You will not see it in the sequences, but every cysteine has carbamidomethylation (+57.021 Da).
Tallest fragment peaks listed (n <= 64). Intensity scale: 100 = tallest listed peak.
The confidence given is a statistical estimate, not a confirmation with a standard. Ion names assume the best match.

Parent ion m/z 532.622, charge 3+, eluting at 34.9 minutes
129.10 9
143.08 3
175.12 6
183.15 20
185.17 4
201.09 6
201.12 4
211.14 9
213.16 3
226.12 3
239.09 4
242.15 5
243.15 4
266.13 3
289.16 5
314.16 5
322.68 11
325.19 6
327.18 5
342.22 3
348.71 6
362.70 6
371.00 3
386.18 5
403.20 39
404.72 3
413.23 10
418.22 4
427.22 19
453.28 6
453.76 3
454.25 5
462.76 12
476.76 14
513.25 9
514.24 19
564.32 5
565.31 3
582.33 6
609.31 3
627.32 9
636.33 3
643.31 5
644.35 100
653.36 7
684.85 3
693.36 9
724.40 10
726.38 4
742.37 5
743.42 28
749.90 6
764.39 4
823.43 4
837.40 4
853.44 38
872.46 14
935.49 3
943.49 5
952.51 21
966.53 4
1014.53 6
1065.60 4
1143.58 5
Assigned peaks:
m/z 175.12: y1
m/z 289.16: y2
m/z 403.20: y3
m/z 266.13: y4^2
m/z 644.35: y5
m/z 322.68: y5^2
m/z 743.42: y6
m/z 872.46: y7
m/z 943.49: y8
m/z 1014.53: y9
m/z 1143.58: y10
m/z 636.33: y11^2
m/z 693.36: y12^2
m/z 749.90: y13^2
m/z 211.14: b2
m/z 325.19: b3
m/z 453.28: b4
m/z 582.33: b5
m/z 653.36: b6
m/z 327.18: b6^2
m/z 724.40: b7
m/z 362.70: b7^2
m/z 853.44: b8
m/z 427.22: b8^2
m/z 952.51: b9
m/z 476.76: b9^2
m/z 1065.60: b10
m/z 386.18: y3-17
m/z 513.25: y4-18
m/z 514.24: y4-17
m/z 627.32: y5-17
m/z 314.16: y5-17^2
m/z 726.38: y6-17
m/z 684.85: y12-17^2
m/z 564.32: b5-18
m/z 418.22: b8-18^2
m/z 183.15: a2
m/z 143.08: int(AA)
m/z 185.17: int(VL-28)
m/z 201.09: int(EA)
m/z 213.16: int(VL)
m/z 242.15: int(LQ)
m/z 243.15: int(NK)
Rank 1: PLNKEAAEVLQNNR (0.99)
Chemical formula: C67H114N22O23
Matched intensity: 83%
Backbone bonds with an ion: 13 of 13
Source protein: NEDD8-conjugating enzyme Ubc12 (UBE2M, P61081)
Protein positions: 144-157
Protein's organism: Homo sapiens
Neutral mass: 1594.844 Da
Order not fixed by the main ion series: none

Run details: Organism: Homo sapiens. How were the ions fragmented? By HCD.